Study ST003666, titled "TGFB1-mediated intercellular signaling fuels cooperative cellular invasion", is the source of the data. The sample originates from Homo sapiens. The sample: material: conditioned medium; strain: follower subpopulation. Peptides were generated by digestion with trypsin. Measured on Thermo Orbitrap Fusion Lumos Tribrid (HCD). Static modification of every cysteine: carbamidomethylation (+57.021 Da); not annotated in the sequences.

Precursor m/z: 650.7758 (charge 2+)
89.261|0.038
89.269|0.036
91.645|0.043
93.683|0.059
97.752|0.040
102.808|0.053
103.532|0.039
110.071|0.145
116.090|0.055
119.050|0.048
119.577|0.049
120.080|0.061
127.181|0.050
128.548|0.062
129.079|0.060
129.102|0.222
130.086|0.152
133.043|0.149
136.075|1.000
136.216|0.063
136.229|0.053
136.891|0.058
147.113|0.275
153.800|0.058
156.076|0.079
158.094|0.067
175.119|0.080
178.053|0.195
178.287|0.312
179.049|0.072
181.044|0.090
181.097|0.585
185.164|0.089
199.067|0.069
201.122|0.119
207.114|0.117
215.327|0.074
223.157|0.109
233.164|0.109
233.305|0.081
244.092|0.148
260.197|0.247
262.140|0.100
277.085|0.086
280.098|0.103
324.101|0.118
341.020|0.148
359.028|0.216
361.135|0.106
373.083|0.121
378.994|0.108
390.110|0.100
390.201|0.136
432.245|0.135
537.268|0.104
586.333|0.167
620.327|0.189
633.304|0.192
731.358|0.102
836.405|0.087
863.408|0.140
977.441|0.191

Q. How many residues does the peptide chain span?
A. A total of 11 residues.

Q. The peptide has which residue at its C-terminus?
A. K, that is, lysine.

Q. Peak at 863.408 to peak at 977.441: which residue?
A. Spacing 114.033 -> asparagine (N), residue mass 114.043.

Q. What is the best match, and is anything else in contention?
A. YCNDQSTGDIK (99%)

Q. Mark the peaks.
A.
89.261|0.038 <unassigned>
89.269|0.036 <unassigned>
91.645|0.043 <unassigned>
93.683|0.059 <unassigned>
97.752|0.040 <unassigned>
102.808|0.053 <unassigned>
103.532|0.039 <unassigned>
110.071|0.145 <unassigned>
116.090|0.055 <unassigned>
119.050|0.048 <unassigned>
119.577|0.049 <unassigned>
120.080|0.061 <unassigned>
127.181|0.050 <unassigned>
128.548|0.062 <unassigned>
129.079|0.060 <unassigned>
129.102|0.222 <y1-H2O>
130.086|0.152 <y1-NH3>
133.043|0.149 <Imm-C(cam)>
136.075|1.000 <Imm-Y>
136.216|0.063 <unassigned>
136.229|0.053 <unassigned>
136.891|0.058 <unassigned>
147.113|0.275 <y1>
153.800|0.058 <unassigned>
156.076|0.079 <unassigned>
158.094|0.067 <unassigned>
175.119|0.080 <unassigned>
178.053|0.195 <unassigned>
178.287|0.312 <unassigned>
179.049|0.072 <unassigned>
181.044|0.090 <unassigned>
181.097|0.585 <unassigned>
185.164|0.089 <unassigned>
199.067|0.069 <unassigned>
201.122|0.119 <unassigned>
207.114|0.117 <unassigned>
215.327|0.074 <unassigned>
223.157|0.109 <unassigned>
233.164|0.109 <unassigned>
233.305|0.081 <unassigned>
244.092|0.148 <unassigned>
260.197|0.247 <y2>
262.140|0.100 <unassigned>
277.085|0.086 <unassigned>
280.098|0.103 <unassigned>
324.101|0.118 <b2>
341.020|0.148 <unassigned>
359.028|0.216 <unassigned>
361.135|0.106 <int(STGD)>
373.083|0.121 <unassigned>
378.994|0.108 <unassigned>
390.110|0.100 <int(CND)>
390.201|0.136 <unassigned>
432.245|0.135 <y4>
537.268|0.104 <unassigned>
586.333|0.167 <unassigned>
620.327|0.189 <y6>
633.304|0.192 <unassigned>
731.358|0.102 <y7-NH3>
836.405|0.087 <unassigned>
863.408|0.140 <y8>
977.441|0.191 <y9>